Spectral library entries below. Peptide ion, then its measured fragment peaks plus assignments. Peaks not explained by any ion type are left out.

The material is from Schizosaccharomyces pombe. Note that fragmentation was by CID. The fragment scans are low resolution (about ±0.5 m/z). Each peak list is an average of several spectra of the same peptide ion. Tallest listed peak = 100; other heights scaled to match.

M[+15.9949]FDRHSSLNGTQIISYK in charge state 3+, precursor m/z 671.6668
• 395.80 — 27 <b6 2+>
• 397.20 — 46 <y3>
• 510.40 — 26 <y4>
• 581.50 — 66 <b10 2+>
• 623.40 — 61 <y5>
• 624.60 — 25 <y5 isotope>
• 687.10 — 26 <b12-H2O 2+>
• 696.00 — 66 <b12 2+>
• 751.50 — 40 <y6>
• 752.60 — 72 <b13 2+>
• 809.20 — 42 <b14 2+>
• 852.50 — 46 <y7>
• 859.90 — 42 <y15 2+>
• 909.60 — 100 <y8>
• 910.60 — 44 <y8 isotope>
• 934.10 — 33 <b16 2+>
• 1023.50 — 62 <y9>
• 1024.60 — 36 <y9 isotope>
Confidence: high

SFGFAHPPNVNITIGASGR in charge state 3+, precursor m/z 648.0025
• 390.30 — 15 <y4>
• 447.30 — 100 <y5>
• 448.30 — 12 <y5 isotope>
• 560.40 — 32 <y6>
• 585.00 — 12 <b11 2+>
• 661.40 — 41 <y7>
• 662.40 — 9 <y7 isotope>
• 683.10 — 28 <b13-H2O 2+>
• 692.10 — 32 <b13 2+>
• 739.60 — 80 <b14-H2O 2+>
• 748.60 — 54 <b14 2+>
• 752.50 — 11 <y15 2+>
• 774.40 — 9 <y8>
• 777.10 — 20 <b15 2+>
• 812.60 — 11 <b16 2+>
• 854.70 — 58 <y17 2+>
Confidence: high

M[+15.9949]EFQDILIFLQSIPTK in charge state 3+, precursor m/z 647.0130
• 345.20 — 47 <y3>
• 458.30 — 45 <y4>
• 459.40 — 6 <y4 isotope>
• 527.30 — 6 <y5-H2O>
• 545.30 — 11 <y5>
• 577.20 — 10 <b9 2+>
• 633.90 — 22 <b10 2+>
• 732.60 — 19 <b12-H2O 2+>
• 741.60 — 93 <b12 2+>
• 786.40 — 7 <y7>
• 788.90 — 100 <b13-H2O 2+>
• 798.10 — 27 <b13 2+>
• 893.40 — 12 <b7>
• 933.50 — 6 <y8>
• 1006.40 — 18 <b8>
• 1007.50 — 7 <b8 isotope>
• 1153.50 — 6 <b9>
Confidence: high

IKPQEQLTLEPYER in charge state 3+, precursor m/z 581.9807
• 242.20 — 6 <b2>
• 282.70 — 12 <y4 2+>
• 469.80 — 7 <b8 2+>
• 517.50 — 10 <b9-H2O 2+>
• 526.50 — 9 <b9 2+>
• 564.30 — 100 <y4>
• 565.30 — 20 <y4 isotope>
• 591.10 — 13 <b10 2+>
• 596.30 — 4 <b5>
• 693.30 — 45 <y5>
• 694.30 — 11 <y5 isotope>
• 743.10 — 28 <y12-H2O 2+>
• 752.10 — 42 <y12 2+>
• 806.40 — 22 <y6>
• 807.40 — 7 <y6 isotope>
• 837.50 — 6 <b7>
• 907.40 — 8 <y7>
• 938.50 — 8 <b8>
• 1051.60 — 5 <b9>
• 1180.60 — 6 <b10>
Confidence: high

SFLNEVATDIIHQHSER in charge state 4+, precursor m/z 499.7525
• 207.10 — 14 <a2>
• 235.10 — 8 <b2>
• 550.40 — 9 <y14 3+>
• 567.80 — 6 <y9 2+>
• 582.30 — 23 <y15-H2O 3+ or y15-NH3 3+>
• 588.30 — 100 <y15 3+>
• 591.10 — 5 <b5>
• 618.60 — 12 <y10 2+>
• 654.10 — 32 <y11 2+>
• 703.60 — 12 <y12 2+>
• 768.10 — 13 <y13 2+>
• 825.10 — 3 <y14 2+>
Confidence: high